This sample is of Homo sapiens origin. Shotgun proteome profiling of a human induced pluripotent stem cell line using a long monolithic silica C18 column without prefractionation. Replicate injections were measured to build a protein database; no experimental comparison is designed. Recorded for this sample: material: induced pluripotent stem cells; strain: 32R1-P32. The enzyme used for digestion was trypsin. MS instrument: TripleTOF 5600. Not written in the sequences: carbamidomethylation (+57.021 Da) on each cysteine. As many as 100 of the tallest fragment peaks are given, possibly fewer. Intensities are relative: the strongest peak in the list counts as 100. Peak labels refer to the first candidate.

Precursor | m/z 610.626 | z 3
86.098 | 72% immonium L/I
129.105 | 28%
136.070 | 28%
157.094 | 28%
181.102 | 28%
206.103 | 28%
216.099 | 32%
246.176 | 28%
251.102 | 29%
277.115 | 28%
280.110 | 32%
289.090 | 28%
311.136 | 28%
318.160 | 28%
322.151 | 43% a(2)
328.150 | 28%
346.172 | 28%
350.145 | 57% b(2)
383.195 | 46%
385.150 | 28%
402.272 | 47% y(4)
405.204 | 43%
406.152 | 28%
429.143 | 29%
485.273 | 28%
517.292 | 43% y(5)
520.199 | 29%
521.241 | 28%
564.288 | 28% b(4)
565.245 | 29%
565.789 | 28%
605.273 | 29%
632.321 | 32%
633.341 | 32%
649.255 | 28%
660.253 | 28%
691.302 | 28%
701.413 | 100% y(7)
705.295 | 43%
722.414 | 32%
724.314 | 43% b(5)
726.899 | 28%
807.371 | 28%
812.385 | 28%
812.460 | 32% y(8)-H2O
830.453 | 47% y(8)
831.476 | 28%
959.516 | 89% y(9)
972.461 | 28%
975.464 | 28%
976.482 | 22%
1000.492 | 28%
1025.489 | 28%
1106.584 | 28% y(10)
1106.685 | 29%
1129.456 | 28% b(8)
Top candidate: YWLTCFEEALDGVVK
ID confidence: confident
Competing matches: -
Modifications: only the fixed ones; Share of listed intensity explained: 34%; Cleavages seen: 8 of 14; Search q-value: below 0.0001; From protein: 4'-phosphopantetheine phosphatase (PANK4, Q9NVE7); Location: 447-461; Protein's organism: Homo sapiens; Residues whose order the peaks leave open: Y1-W2, L3-T4, A9-L10, G12-K15